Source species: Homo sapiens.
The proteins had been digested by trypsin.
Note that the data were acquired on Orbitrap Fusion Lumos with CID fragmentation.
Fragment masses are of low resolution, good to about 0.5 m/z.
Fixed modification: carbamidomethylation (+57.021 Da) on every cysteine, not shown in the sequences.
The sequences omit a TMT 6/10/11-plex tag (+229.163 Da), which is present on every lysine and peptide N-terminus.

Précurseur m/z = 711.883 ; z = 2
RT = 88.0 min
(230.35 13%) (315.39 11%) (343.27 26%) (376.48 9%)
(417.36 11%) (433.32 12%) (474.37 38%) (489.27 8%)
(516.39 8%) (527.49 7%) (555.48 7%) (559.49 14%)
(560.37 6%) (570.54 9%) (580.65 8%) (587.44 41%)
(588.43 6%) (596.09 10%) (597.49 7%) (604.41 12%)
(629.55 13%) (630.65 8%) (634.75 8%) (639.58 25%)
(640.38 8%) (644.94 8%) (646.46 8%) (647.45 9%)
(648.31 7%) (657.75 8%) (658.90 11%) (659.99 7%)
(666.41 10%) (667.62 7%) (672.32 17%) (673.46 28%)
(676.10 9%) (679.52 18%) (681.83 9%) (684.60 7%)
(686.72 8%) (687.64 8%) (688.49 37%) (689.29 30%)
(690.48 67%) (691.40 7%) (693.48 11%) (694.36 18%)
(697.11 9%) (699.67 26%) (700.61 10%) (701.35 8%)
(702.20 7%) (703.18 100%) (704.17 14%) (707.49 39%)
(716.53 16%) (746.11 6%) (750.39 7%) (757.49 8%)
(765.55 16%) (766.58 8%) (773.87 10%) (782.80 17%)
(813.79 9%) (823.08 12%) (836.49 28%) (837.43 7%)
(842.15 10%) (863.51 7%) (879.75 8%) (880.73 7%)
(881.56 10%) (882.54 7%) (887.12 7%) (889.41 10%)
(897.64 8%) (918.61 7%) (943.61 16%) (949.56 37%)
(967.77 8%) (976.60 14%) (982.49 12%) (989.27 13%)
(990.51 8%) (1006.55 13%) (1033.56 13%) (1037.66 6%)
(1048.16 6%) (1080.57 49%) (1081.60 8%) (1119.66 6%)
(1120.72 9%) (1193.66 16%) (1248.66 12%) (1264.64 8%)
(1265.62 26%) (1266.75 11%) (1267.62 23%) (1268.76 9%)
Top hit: LMLEPYGSQR (0.99)
Theoretical neutral mass: 1421.7540 Da; Share of listed intensity explained: 35%; Cleavages seen: 8 of 9; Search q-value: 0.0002; Measured neutral mass: 1421.751 Da
Peak annotations:
* 315.39 = a_1
* 343.27 = b_1
* 474.37 = b_2
* 559.49 = a_3
* 587.44 = b_3
* 588.43 = b_3 13C
* 688.49 = a_4
* 703.18 = parent-H2O++
* 707.49 = y_6
* 716.53 = b_4
* 836.49 = y_7
* 837.43 = y_7 13C
* 949.56 = y_8
* 976.60 = b_6
* 1033.56 = b_7
* 1080.57 = y_9
* 1081.60 = y_9 13C
* 1120.72 = b_8
* 1248.66 = b_9